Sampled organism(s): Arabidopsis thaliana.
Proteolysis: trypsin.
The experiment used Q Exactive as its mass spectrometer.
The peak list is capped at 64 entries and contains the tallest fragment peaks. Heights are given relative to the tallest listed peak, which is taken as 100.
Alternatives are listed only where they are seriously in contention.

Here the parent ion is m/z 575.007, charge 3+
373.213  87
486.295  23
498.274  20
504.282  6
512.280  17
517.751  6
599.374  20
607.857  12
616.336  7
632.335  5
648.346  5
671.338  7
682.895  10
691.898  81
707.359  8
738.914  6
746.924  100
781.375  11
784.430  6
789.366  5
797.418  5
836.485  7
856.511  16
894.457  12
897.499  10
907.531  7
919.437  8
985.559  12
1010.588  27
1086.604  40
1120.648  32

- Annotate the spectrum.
  373.213 y3 | 486.295 y4 | 599.374 y5 | 607.857 y11^2+ | 682.895 y13-18^2+ | 691.898 y13^2+ | 746.924 y14-18^2+ | 856.511 y8 | 985.559 y9 | 1086.604 y10

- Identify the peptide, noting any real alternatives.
  VIQPAKTESGILLPEK
Assignment confidence: very strong
Lower-ranked matches: -

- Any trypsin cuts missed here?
  1 missed, following K6.

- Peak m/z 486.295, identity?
  The peak at m/z 486.295 is the ion y4, which here means the last 4 residues (LPEK), charge 1+.

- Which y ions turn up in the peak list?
  y3, y4, y5, y8, y9, y10, y11 and y13.